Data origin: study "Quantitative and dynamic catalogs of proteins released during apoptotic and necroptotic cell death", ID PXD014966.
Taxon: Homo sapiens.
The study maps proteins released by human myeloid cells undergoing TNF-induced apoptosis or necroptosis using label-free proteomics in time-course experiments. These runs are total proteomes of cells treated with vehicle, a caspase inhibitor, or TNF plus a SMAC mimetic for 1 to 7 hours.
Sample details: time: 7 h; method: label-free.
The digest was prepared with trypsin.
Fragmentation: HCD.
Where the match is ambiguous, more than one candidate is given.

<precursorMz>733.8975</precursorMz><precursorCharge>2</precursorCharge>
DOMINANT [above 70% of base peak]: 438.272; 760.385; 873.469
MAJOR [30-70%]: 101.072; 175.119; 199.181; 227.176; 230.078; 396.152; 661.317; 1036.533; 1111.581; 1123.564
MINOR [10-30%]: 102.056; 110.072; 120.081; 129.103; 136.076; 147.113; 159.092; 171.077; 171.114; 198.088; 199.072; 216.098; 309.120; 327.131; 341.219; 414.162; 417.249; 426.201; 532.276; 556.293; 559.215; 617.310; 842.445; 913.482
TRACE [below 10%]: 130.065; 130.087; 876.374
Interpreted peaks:
* 147.113 = y1 +K
* 341.219 = y3 +PP
* 438.272 = y4 +P
* 842.445 = y7 +FQE
* 913.482 = y8 +A
* 1111.581 = y10 +PT
* 556.293 = y10²⁺
* 227.176 = b2 +IL
* 129.103 = y1-H2O
* 130.087 = y1-NH3
* 199.181 = a2
* 101.072 = Q immonium
* 102.056 = E immonium
* 120.081 = F immonium
Best hit: ILEPTAFQEPPPK
How sure: almost certain
Other possibilities: n/a
Modified residues: none | Elemental formula: C69H107N15O20 | Theoretical neutral mass: 1465.7817 Da | Precursor error: -0.8 ppm | Bond coverage: 7 of 12 | Source protein: Protein-tyrosine kinase 2-beta (PTK2B, Q14289) | Position in protein: 704-716 | Protein's organism: Homo sapiens | Residues the ladder does not order: P4-T5, F7-E9